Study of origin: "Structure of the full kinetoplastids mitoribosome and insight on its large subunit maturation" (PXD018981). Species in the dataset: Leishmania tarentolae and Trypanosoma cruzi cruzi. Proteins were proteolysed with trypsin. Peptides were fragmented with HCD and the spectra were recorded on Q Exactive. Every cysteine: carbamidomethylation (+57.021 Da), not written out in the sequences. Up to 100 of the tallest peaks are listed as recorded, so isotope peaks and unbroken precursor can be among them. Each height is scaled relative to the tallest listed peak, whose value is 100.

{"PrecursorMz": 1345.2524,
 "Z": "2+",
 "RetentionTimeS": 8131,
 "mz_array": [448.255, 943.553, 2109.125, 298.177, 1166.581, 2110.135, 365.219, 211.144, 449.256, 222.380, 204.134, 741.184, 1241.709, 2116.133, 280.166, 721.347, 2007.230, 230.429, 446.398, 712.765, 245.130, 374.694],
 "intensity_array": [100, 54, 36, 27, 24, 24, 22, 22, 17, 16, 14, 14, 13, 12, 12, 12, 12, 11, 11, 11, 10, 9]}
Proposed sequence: AVLPLSPPSSAGGSGLQAGVPIATIPFGK (60%)
Precursor neutral mass: 2688.490 Da
What each peak is:
m/z 204.134: y2
m/z 448.255: y4
m/z 943.553: y9
m/z 2109.125: y23
m/z 211.144: int LP
m/z 245.130: int PF
m/z 280.166: int PLS-H2O
m/z 298.177: int PLS
m/z 449.256: y4 iso1
m/z 2110.135: y23 iso1